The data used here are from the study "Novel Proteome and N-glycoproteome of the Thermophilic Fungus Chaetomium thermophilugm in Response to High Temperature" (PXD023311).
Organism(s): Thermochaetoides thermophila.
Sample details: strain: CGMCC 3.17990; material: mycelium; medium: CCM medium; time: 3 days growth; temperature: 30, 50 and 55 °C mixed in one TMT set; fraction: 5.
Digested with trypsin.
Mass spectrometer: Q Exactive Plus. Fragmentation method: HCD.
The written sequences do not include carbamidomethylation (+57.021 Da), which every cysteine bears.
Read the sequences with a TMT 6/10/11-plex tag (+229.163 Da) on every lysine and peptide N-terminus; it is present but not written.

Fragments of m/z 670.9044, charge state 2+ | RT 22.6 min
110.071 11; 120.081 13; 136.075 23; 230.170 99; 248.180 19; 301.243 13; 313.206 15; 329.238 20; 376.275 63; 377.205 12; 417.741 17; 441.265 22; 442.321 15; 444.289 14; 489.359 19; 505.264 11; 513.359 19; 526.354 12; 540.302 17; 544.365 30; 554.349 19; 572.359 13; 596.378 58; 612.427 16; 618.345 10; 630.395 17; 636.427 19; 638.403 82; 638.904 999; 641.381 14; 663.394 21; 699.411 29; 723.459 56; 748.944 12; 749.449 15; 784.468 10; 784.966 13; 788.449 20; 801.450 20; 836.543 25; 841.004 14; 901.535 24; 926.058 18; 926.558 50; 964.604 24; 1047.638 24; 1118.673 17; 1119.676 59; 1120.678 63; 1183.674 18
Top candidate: M(ox)QISFIK - probable
Calculated mass: 1339.7939 Da
Intensity explained: 65%
Bond coverage: 6 of 6
Organism: Chaetomium thermophilum
Order taken from the database: none
Labelled peaks:
376.275,y1 +K
489.359,y2 +I
636.427,y3 +F
723.459,y4 +S
836.543,y5 +I
964.604,y6 +Q
377.205,b1 +M(ox)
505.264,b2 +Q
618.345,b3 +I
441.265,b2-CH4SO
554.349,b3-CH4SO
641.381,b4-CH4SO
788.449,b5-CH4SO
901.535,b6-CH4SO
638.904,prec-CH4SO²⁺
120.081,imm F
230.170,whole tag